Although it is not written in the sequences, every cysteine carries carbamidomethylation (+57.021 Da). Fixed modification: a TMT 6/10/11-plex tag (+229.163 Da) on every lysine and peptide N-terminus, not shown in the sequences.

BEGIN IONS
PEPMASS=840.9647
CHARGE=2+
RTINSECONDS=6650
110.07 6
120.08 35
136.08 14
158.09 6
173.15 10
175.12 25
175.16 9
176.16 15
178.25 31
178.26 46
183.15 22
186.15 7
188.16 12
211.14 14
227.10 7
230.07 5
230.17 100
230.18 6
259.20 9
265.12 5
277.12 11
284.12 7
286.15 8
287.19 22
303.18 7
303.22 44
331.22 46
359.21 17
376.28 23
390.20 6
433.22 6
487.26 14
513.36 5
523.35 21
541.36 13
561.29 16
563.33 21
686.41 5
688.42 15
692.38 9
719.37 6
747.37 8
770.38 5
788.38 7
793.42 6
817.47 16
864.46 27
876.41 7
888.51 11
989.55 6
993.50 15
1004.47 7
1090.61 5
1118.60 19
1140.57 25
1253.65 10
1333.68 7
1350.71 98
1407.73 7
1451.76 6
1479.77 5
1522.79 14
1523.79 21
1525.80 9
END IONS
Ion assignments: 175.12 -> y1; 303.18 -> y2; 563.33 -> y4; 692.38 -> y5; 793.42 -> y6; 864.46 -> y7; 993.50 -> y8; 1140.57 -> y9; 1253.65 -> y10; 1350.71 -> y11; 331.22 -> b1; 541.36 -> b3; 688.42 -> b4; 817.47 -> b5; 888.51 -> b6; 989.55 -> b7; 1118.60 -> b8; 158.09 -> y1-NH3; 286.15 -> y2-NH3; 433.22 -> y3-NH3; 1333.68 -> y11-NH3; 523.35 -> b3-H2O; 303.22 -> a1; 513.36 -> a3; 183.15 -> PI-CO internal; 211.14 -> PI internal; 277.12 -> FE internal; 390.20 -> IFE internal; 487.26 -> PIFE internal; 120.08 -> Imm-F; 230.17 -> cleaved tag
Proposed sequence: TPIFEATELFQR
Confidence: near certain
Precursor mass error: +3.7 ppm
Backbone bonds with an ion: 10 of 11
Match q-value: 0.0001
Protein: Histidine--tRNA ligase (hisS, B8FQR7)
Taxon: Desulfitobacterium hafniense
Precursor neutral mass: 1679.915 Da
Stretches of unproven order: L9-F10

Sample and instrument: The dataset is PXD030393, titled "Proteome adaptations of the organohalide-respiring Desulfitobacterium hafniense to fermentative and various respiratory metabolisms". The analysed material came from Desulfitobacterium hafniense DCB-2. Conditions of this sample: strain: DCB-2; material: cells; extract: OFF-Gel peptide fraction; fraction: 01. Digestion of the proteins employed trypsin. Mass spectrometer Orbitrap Fusion Lumos, fragmentation HCD.